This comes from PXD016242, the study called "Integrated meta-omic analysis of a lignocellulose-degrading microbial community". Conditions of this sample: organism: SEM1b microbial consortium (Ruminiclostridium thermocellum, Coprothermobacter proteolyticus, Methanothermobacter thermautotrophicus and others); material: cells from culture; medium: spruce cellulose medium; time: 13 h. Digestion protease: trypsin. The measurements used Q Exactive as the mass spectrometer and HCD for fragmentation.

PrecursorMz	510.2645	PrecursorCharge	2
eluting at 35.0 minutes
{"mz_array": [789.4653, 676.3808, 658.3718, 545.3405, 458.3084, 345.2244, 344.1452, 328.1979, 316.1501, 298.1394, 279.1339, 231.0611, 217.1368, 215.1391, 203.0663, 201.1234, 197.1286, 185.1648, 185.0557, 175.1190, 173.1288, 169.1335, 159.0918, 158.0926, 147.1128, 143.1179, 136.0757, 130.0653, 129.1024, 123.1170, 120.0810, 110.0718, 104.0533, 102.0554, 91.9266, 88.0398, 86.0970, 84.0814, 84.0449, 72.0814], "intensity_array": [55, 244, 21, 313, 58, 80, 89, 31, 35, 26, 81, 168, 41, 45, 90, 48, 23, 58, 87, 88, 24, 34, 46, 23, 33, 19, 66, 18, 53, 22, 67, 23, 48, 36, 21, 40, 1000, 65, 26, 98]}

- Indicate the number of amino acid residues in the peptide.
  9 residues long.

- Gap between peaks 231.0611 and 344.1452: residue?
  With a residue mass of 113.0841, leucine or isoleucine (L/I) matches the gap of 113.0841.

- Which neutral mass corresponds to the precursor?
  (m/z − 1.00728) × 2 = 1018.514 Da.

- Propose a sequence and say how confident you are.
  {"DDLMSLGIR": 0.99}

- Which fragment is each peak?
  imm(L/I) = 86.10, a1 = 88.04, imm(M) = 104.05, y1-NH3 = 158.09, internal SL-CO = 173.13, y1 = 175.12, internal SL = 201.12, a2 = 203.07, b2 = 231.06, a3 = 316.15, y3-NH3 = 328.20, b3 = 344.15, y3 = 345.22, y4 = 458.31, y5 = 545.34, y6-H2O = 658.37, y6 = 676.38, y7 = 789.47

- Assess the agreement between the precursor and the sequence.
  Compared with the calculated m/z (510.2631), the error amounts to +2.7 ppm.

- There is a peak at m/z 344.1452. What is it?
  The ion b3 accounts for m/z 344.1452: the first 3 residues (DDL), charge 1+.